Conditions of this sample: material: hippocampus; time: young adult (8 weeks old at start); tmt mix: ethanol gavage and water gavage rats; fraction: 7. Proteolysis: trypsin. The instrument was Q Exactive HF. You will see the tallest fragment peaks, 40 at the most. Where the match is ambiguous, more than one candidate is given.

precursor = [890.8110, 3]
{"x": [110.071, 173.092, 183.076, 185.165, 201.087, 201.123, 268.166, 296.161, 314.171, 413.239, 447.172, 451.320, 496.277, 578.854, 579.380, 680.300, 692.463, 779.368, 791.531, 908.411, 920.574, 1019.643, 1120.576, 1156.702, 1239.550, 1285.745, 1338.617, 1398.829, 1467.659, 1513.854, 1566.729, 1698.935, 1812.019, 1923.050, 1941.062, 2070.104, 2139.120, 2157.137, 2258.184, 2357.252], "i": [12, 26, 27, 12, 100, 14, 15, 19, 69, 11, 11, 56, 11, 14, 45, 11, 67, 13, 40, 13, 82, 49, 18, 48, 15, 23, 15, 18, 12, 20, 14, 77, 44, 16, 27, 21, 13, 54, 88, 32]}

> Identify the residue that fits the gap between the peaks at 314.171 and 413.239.
The gap is 99.068, which matches valine (V), residue mass 99.068.

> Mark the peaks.
451.320 y1+ +K[TMTpro]; 579.380 y2+ +Q; 692.463 y3+ +L; 791.531 y4+ +V; 920.574 y5+ +E; 1019.643 y6+ +V; 1156.702 y7+ +H; 578.854 y7++; 1285.745 y8+ +E; 1398.829 y9+ +L; 1513.854 y10+ +D; 1698.935 y12+ +GQ; 1812.019 y13+ +L; 1941.062 y14+ +E; 2070.104 y15+ +E; 2157.137 y16+ +S; 2258.184 y17+ +T; 2357.252 y18+ +V; 201.087 b2+ +EA; 314.171 b3+ +I; 413.239 b4+ +V; 1923.050 y14-H2O+; 2139.120 y16-H2O+; 183.076 b2-H2O+; 296.161 b3-H2O+; 496.277 b5-H2O+; 173.092 a2+; 201.123 internal VT; 447.172 internal TSEE; 110.071 imm(H)

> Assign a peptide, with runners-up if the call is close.
EAIVTSEELGQDLEHVEVLQK[TMTpro]
Match probability: 99%

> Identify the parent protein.
Spectrin alpha chain, non-erythrocytic 1 (Sptan1, P16086), residues 169 to 189; number of other genes with the same peptide: 2.